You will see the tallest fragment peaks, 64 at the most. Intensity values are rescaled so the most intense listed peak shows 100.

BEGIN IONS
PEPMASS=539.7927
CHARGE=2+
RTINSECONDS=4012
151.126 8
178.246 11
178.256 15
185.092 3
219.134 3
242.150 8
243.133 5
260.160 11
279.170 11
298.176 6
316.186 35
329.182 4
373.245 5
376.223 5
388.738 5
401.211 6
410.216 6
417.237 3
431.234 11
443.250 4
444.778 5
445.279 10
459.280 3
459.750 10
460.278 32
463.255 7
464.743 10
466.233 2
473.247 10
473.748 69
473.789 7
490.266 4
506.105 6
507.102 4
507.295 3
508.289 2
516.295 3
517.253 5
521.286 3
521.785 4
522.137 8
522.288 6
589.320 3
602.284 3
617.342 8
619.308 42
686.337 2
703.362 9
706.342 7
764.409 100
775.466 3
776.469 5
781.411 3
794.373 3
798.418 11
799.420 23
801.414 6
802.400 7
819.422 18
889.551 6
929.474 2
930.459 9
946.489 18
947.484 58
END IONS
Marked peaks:
947.484,b8
619.308,b5
460.278,y4
819.422,b7
260.160,y2
703.362,y6
930.459,b8-NH3
242.150,y2-H2O
802.400,b7-NH3
706.342,b6
801.414,b7-H2O
243.133,y2-NH3
376.223,b3
373.245,y3
329.182,internal SLQ
490.266,b4
443.250,y4-NH3
589.320,y5
602.284,b5-NH3
686.337,y6-NH3
929.474,b8-H2O
First choice: VLYNESLQL [0.99]
PTMs: none
Theoretical neutral mass: 1077.5706 Da
Error: +0.2 ppm
Intensity explained: 34%
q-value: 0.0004
Protein: E3 ubiquitin-protein ligase BRE1A (RNF20, Q5VTR2)
Organism: Homo sapiens
Neutral mass: 1077.571 Da

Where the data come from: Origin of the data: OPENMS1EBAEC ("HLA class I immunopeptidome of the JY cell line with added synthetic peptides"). Sample organism: Homo sapiens. Recorded for this sample: strain: JY cell line. Which protease was used? None; the peptides were measured undigested. Method used for fragmentation: CID.